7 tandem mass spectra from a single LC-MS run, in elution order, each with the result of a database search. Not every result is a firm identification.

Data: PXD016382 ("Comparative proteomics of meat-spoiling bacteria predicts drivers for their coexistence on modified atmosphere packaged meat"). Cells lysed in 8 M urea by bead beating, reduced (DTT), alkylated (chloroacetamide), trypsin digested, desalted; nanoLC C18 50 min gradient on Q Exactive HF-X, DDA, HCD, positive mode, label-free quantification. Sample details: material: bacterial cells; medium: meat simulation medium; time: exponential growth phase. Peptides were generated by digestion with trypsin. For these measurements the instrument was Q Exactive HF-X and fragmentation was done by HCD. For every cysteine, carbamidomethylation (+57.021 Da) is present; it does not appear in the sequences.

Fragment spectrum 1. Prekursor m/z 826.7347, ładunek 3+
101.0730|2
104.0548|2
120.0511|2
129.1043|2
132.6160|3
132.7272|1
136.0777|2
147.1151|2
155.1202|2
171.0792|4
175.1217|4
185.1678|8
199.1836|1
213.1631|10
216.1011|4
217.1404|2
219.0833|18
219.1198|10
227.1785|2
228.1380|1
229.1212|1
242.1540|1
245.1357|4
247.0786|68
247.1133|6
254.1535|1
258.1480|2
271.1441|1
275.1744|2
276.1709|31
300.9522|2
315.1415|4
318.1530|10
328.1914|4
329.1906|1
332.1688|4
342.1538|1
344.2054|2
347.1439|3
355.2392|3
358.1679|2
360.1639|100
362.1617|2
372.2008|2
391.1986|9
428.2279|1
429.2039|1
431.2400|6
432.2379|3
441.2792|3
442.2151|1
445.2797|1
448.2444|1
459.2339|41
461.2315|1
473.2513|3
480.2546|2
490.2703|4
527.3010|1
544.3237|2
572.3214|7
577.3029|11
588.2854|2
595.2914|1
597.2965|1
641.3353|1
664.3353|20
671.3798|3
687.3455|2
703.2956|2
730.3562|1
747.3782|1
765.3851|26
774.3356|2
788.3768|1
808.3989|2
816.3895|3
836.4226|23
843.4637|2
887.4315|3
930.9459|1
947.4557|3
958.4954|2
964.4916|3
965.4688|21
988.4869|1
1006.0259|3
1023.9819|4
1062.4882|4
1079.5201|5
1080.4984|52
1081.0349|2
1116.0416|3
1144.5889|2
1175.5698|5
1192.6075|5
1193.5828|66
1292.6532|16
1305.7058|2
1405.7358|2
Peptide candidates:
1. M[+15.9949]VALGEMGLDYHWDTAPEAVQK with an M+1 precursor (90%)
Modified residues: oxidation on M1
Theoretical neutral mass: 2476.1403 Da
Explained intensity: 16%
Interpreted peaks:
147.1151 → y1
275.1744 → y2
445.2797 → y4
671.3798 → y6
843.4637 → y8
958.4954 → y9
1144.5889 → y10
930.9459 → y16 2+
1023.9819 → y18 2+
1080.4984 → y19 2+
1116.0416 → y20 2+
247.1133 → b2
318.1530 → b3
431.2400 → b4
129.1043 → y1-H2O
258.1480 → y2-NH3
254.1535 → b3-CH4SO
120.0511 → a1
219.1198 → a2
101.0730 → Q immonium
104.0548 → M immonium
136.0777 → Y immonium

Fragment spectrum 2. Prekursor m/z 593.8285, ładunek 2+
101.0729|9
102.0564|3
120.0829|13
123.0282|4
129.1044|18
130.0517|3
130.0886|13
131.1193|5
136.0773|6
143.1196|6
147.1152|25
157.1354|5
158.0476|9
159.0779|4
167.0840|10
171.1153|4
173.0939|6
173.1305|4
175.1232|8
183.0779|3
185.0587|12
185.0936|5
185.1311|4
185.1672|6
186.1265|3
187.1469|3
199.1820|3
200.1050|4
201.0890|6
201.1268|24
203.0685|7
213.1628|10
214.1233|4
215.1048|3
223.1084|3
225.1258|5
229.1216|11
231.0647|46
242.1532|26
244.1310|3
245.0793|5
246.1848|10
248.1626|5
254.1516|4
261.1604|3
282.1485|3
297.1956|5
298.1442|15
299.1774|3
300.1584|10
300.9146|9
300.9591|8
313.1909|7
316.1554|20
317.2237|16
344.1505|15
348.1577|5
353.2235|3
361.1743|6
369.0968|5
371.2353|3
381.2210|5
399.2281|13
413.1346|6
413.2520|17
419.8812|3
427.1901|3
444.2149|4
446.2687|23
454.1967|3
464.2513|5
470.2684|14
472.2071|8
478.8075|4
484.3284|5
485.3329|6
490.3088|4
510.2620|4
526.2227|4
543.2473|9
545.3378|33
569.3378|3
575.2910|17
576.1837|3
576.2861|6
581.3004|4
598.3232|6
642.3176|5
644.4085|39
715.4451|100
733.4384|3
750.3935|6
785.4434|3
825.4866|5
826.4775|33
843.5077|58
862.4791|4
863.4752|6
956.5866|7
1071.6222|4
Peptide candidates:
1. N[+0.9840]DIQAVVEAVK (99%)
Modified residues: deamidation on N1
Theoretical neutral mass: 1185.6241 Da
Explained intensity: 66%
Protein's organism: Brochothrix thermosphacta
Interpreted peaks:
147.1152 → y1
246.1848 → y2
317.2237 → y3
446.2687 → y4
545.3378 → y5
644.4085 → y6
715.4451 → y7
843.5077 → y8
956.5866 → y9
1071.6222 → y10
231.0647 → b2
344.1505 → b3
472.2071 → b4
543.2473 → b5
642.3176 → b6
129.1044 → y1-H2O
130.0886 → y1-NH3
826.4775 → y8-NH3
413.2520 → y8-H2O 2+
454.1967 → b4-H2O
526.2227 → b5-NH3
203.0685 → a2
316.1554 → a3
444.2149 → a4
143.1196 → int AV-CO
171.1153 → int AV
173.0939 → int EA-CO
183.0779 → int EA-H2O
200.1050 → int QA
201.0890 → int EA
201.1268 → int DI-CO
229.1216 → int DI
242.1532 → int IQ
282.1485 → int VEA-H2O
299.1774 → int QAV
300.1584 → int VEA
313.1909 → int IQA
399.2281 → int AVVE
101.0729 → Q immonium
102.0564 → E immonium

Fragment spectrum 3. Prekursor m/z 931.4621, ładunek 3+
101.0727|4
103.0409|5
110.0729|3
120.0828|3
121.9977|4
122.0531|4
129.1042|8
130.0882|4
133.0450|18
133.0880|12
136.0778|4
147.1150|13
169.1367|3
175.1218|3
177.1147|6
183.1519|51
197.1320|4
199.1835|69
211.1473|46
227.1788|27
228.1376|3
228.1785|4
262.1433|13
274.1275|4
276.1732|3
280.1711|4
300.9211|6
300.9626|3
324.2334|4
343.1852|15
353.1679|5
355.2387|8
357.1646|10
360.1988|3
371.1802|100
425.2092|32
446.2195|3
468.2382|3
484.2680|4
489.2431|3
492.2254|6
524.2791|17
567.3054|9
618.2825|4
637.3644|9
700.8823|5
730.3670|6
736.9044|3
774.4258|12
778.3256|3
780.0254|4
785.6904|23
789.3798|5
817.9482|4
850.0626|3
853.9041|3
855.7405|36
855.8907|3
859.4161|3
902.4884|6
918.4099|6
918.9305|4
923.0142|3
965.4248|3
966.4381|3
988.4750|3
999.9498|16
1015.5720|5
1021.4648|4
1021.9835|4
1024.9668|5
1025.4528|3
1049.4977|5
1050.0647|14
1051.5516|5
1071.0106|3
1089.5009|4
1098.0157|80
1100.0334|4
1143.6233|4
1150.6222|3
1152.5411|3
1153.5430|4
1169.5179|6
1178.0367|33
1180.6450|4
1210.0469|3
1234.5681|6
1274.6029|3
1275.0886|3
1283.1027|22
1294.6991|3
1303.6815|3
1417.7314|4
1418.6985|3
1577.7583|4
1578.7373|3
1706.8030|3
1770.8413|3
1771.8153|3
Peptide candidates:
1. IIPLCPVYEECGGCQLQHLVYDK with an M+1 precursor (99%)
Modified residues: only the fixed ones
Theoretical neutral mass: 2790.3179 Da
Explained intensity: 72%
Interpreted peaks:
147.1150 → y1
262.1433 → y2
425.2092 → y3
524.2791 → y4
637.3644 → y5
774.4258 → y6
902.4884 → y7
1015.5720 → y8
1143.6233 → y9
789.3798 → y13 2+
853.9041 → y14 2+
999.9498 → y16 2+
1098.0157 → y18 2+
1178.0367 → y19 2+
1234.5681 → y20 2+
1283.1027 → y21 2+
855.7405 → y21 3+
227.1788 → b2
324.2334 → b3
129.1042 → y1-H2O
130.0882 → y1-NH3
1089.5009 → y18-NH3 2+
1169.5179 → y19-NH3 2+
199.1835 → a2
169.1367 → int PV-CO
183.1519 → int IP-CO
197.1320 → int PV
211.1473 → int IP
274.1275 → int LC
357.1646 → int CPV
360.1988 → int PVY
371.1802 → int PLC
484.2680 → int IPLC
489.2431 → int PVYE
567.3054 → int PLCPV
618.2825 → int PVYEE
730.3670 → int PLCPVY
101.0727 → Q immonium
110.0729 → H immonium
133.0450 → C(cam) immonium
136.0778 → Y immonium

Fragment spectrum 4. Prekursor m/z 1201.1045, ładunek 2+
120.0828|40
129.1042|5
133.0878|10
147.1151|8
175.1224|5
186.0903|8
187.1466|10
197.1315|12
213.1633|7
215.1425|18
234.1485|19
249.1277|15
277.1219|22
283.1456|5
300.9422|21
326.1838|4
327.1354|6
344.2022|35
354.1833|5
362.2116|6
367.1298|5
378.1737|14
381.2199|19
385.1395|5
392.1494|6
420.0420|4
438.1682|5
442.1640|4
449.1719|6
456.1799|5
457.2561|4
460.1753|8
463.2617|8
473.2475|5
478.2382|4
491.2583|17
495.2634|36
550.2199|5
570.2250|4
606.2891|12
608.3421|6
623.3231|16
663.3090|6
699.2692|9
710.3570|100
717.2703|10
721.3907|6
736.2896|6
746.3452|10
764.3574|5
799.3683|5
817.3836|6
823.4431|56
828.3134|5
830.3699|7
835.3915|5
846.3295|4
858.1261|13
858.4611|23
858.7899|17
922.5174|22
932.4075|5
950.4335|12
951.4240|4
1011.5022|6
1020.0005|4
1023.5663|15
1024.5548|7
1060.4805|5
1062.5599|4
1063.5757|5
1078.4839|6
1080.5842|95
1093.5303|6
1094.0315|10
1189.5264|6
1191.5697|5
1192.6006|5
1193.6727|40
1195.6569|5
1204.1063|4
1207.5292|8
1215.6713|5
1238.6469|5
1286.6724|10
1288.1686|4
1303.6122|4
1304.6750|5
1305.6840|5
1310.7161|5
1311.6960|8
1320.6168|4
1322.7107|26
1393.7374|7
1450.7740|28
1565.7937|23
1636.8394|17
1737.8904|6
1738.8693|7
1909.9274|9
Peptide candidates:
1. ITFEN[+0.9840]GTADGAEIGTVISQNFSK with an M+1 precursor (90%)
Modified residues: deamidation on N5
Theoretical neutral mass: 2399.1492 Da
Explained intensity: 73%
Interpreted peaks:
147.1151 → y1
234.1485 → y2
381.2199 → y3
495.2634 → y4
623.3231 → y5
710.3570 → y6
823.4431 → y7
922.5174 → y8
1023.5663 → y9
1080.5842 → y10
1193.6727 → y11
1322.7107 → y12
1450.7740 → y14
1565.7937 → y15
1636.8394 → y16
1737.8904 → y17
1909.9274 → y19
1020.0005 → y20 2+
1093.5303 → y21 2+
215.1425 → b2
362.2116 → b3
491.2583 → b4
606.2891 → b5
663.3090 → b6
764.3574 → b7
835.3915 → b8
950.4335 → b9
1078.4839 → b11
1207.5292 → b12
1320.6168 → b13
129.1042 → y1-H2O
478.2382 → y4-NH3
1305.6840 → y12-NH3
197.1315 → b2-H2O
344.2022 → b3-H2O
473.2475 → b4-H2O
746.3452 → b7-H2O
817.3836 → b8-H2O
932.4075 → b9-H2O
1060.4805 → b11-H2O
1189.5264 → b12-H2O
187.1466 → a2
463.2617 → a4
213.1633 → int VI
249.1277 → int TF
277.1219 → int FE
378.1737 → int TFE
392.1494 → int FEN[+0.9840]
449.1719 → int FEN[+0.9840]G
120.0828 → F immonium
1094.0315 → y21 2+ 13C

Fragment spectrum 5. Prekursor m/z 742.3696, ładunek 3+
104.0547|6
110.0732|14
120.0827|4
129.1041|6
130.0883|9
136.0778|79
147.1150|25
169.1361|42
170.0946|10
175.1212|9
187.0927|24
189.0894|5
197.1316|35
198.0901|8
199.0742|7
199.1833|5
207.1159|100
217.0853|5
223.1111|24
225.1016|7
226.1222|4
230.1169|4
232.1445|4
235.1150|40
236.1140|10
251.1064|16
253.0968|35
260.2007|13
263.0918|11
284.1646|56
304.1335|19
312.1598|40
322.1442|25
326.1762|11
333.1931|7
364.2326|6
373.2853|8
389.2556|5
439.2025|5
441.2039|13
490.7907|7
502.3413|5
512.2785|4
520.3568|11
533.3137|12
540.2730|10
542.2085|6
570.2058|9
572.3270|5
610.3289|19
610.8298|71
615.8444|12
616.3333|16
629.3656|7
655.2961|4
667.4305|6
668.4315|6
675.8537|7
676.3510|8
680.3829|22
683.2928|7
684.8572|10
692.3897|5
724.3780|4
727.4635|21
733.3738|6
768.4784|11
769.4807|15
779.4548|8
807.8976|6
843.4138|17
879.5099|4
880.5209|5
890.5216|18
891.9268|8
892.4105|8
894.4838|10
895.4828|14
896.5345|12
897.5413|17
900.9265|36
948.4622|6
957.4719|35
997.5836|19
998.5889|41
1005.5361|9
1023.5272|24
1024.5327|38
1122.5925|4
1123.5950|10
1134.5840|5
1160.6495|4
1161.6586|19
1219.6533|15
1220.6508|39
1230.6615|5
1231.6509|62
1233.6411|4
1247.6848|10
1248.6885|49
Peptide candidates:
1. D[-18.0106]TLLDAMDHPEDYPQLTIR (40%)
2. DT[-18.0106]LLDAMDHPEDYPQLTIR (30%)
3. DTLLD[-18.0106]AMDHPEDYPQLTIR (10%)
Interpreted peaks for the leading candidate:
175.1212 → y1
389.2556 → y3
502.3413 → y4
364.2326 → y6 2+
890.5216 → y7
1134.5840 → y9
1231.6509 → y10
616.3333 → y10 2+
684.8572 → y11 2+
807.8976 → y13 2+
843.4138 → y14 2+
900.9265 → y15 2+
957.4719 → y16 2+
199.0742 → b2
312.1598 → b3
540.2730 → b5
675.8537 → y11-H2O 2+
676.3510 → y11-NH3 2+
733.3738 → y12-H2O 2+
891.9268 → y15-H2O 2+
892.4105 → y15-NH3 2+
948.4622 → y16-H2O 2+
284.1646 → a3
512.2785 → a5
104.0547 → M immonium
110.0732 → H immonium
136.0778 → Y immonium

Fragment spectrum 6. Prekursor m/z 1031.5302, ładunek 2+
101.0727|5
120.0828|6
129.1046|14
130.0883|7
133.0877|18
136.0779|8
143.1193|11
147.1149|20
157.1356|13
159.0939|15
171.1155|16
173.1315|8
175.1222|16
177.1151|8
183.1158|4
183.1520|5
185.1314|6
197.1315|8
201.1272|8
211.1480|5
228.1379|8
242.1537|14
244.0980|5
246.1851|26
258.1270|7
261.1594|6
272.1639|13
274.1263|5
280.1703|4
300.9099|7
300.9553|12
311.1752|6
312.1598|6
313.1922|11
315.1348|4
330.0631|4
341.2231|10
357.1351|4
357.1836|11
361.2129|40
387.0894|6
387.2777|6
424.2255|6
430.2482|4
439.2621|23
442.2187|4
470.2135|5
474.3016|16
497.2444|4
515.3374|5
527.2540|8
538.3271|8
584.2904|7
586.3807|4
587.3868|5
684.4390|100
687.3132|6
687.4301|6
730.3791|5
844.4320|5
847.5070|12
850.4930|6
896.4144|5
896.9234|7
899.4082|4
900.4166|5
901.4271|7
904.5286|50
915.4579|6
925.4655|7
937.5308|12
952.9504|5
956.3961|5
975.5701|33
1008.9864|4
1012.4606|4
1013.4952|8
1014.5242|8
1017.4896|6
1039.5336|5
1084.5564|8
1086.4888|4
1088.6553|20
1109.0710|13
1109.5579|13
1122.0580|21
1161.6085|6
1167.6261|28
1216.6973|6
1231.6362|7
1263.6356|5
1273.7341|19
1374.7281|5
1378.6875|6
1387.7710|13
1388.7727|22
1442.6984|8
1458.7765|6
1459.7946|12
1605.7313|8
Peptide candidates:
1. LCADAGVNVFVAGSYIYNK with an M+1 precursor (90%)
Modified residues: only the fixed ones
Theoretical neutral mass: 2060.0037 Da
Explained intensity: 8%
Protein's organism: Brochothrix thermosphacta
Interpreted peaks:
147.1149 → y1
261.1594 → y2
424.2255 → y3
844.4320 → y7
1161.6085 → y10
1374.7281 → y12
274.1263 → b2
129.1046 → y1-H2O
130.0883 → y1-NH3
120.0828 → F immonium
136.0779 → Y immonium

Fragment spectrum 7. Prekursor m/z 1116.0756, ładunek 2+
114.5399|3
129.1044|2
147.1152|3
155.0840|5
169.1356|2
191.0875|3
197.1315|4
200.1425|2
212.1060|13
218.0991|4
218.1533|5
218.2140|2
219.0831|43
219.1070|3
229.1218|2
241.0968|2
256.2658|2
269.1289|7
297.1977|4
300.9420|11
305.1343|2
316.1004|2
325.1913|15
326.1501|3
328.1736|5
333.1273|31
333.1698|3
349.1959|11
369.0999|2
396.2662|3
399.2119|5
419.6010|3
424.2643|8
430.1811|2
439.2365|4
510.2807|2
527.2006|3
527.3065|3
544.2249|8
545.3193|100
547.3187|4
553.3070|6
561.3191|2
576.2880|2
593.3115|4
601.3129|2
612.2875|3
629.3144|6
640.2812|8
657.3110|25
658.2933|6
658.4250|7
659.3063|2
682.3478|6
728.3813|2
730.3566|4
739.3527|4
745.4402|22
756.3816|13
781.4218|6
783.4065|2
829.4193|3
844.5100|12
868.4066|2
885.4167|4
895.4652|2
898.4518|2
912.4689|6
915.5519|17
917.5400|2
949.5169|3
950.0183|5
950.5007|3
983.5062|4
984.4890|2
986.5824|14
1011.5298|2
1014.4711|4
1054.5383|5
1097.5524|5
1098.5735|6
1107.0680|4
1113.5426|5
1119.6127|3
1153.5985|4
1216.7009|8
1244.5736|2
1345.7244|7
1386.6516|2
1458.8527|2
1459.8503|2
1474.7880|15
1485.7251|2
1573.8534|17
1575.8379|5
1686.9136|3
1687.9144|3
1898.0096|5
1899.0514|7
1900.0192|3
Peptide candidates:
1. M[+15.9949]ANPNIVEEVMAAVSIPVMAK with an M+1 precursor (90%)
Modified residues: oxidation on M1
Theoretical neutral mass: 2229.1207 Da
Explained intensity: 75%
Protein's organism: Brochothrix thermosphacta
Interpreted peaks:
147.1152 → y1
218.1533 → y2
349.1959 → y3
545.3193 → y5
745.4402 → y7
844.5100 → y8
915.5519 → y9
986.5824 → y10
1216.7009 → y12
1345.7244 → y13
1474.7880 → y14
1573.8534 → y15
949.5169 → y18 2+
219.0831 → b2
333.1273 → b3
430.1811 → b4
544.2249 → b5
657.3110 → b6
756.3816 → b7
885.4167 → b8
1014.4711 → b9
1113.5426 → b10
1244.5736 → b11
1386.6516 → b13
1485.7251 → b14
129.1044 → y1-H2O
200.1425 → y2-H2O
155.0840 → b2-CH4SO
269.1289 → b3-CH4SO
316.1004 → b3-NH3
527.2006 → b5-NH3
593.3115 → b6-CH4SO
640.2812 → b6-NH3
739.3527 → b7-NH3
868.4066 → b8-NH3
191.0875 → a2
305.1343 → a3
629.3144 → a6
728.3813 → a7
1107.0680 → precursor-NH3 2+
169.1356 → int PV-CO
197.1315 → int PV
212.1060 → int NP
229.1218 → int VE
325.1913 → int PNI
326.1501 → int NPN
328.1736 → int PVM
399.2119 → int PVMA
424.2643 → int PNIV
439.2365 → int NPNI
553.3070 → int PNIVE
682.3478 → int PNIVEE
950.0183 → y18 2+ 13C